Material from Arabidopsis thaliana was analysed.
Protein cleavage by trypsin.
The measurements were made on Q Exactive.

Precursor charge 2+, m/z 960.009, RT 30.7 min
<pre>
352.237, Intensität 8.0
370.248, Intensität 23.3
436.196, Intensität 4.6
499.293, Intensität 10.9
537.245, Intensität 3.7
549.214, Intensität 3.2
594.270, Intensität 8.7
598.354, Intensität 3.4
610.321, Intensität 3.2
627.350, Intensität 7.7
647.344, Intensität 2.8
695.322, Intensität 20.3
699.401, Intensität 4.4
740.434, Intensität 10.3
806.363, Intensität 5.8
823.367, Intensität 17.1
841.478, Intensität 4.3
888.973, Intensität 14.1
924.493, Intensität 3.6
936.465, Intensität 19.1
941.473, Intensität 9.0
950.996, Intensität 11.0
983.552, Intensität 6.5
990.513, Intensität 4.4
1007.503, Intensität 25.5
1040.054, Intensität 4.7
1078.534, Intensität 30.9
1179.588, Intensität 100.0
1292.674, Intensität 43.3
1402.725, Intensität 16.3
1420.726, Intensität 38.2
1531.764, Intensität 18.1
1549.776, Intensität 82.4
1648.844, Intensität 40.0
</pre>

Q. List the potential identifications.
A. AAKVEQITAALQTGTSSDK [confident, 99%]

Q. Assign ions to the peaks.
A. 1179.588 [y12], 1549.776 [y15], 1292.674 [y13], 1648.844 [y16], 1420.726 [y14], 1078.534 [y11], 1007.503 [y10], 370.248 [b4], 695.322 [y7], 936.465 [y9], 1531.764 [y15-H2O], 1402.725 [y14-H2O], 888.973 [y17 2+], 950.996 [precursor-H2O 2+], 499.293 [b5], 740.434 [b7], 594.270 [y6], 352.237 [b4-H2O], 627.350 [b6], 983.552 [b10], 806.363 [y8-NH3], 841.478 [b8], 924.493 [y18 2+], 610.321 [b6-NH3]